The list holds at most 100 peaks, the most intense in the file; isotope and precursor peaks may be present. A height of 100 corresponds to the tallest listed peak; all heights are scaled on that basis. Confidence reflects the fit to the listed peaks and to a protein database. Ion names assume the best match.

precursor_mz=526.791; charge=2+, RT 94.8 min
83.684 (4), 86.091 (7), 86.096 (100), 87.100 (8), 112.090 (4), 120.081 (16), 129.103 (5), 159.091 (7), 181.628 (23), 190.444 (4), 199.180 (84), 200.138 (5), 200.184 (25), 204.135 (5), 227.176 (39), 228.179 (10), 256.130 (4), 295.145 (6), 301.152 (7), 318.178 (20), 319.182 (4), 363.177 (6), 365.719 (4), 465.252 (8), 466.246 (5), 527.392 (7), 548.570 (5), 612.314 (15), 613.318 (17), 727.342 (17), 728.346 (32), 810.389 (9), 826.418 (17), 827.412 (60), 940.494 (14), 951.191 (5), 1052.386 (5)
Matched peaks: 204.135 -> y2 | 318.178 -> y3 | 612.314 -> y5 | 727.342 -> y6 | 826.418 -> y7 | 227.176 -> b2 | 129.103 -> y1-18 | 301.152 -> y3-17 | 199.180 -> a2 | 295.145 -> internal FF | 86.096 -> Imm-L/I | 120.081 -> Imm-F | 87.100 -> Imm-L/I isotope | 200.184 -> a2 isotope | 228.179 -> b2 isotope | 319.182 -> y3 isotope
Proposed peptide: LLVDFFNGK - 0.99
PTMs: none
Matched intensity: 62%
Bonds covered: 5 of 8
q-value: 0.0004
Source protein: Heat shock 70 kDa protein 3 (HSP70-3, O65719)
Residues: 355-363
Taxon: Arabidopsis thaliana
Residues the ladder does not order: G8-K9

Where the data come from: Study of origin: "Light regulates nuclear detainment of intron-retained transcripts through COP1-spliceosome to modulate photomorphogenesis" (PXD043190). The sample originates from Arabidopsis thaliana. Experimental condition: genotype: DCS2 overexpression (YFP tag); treatment: immunoprecipitation bait DCS2 (YFP tag). Digestion of the proteins employed trypsin. The instrument was Orbitrap Fusion, and the fragmentation method was HCD.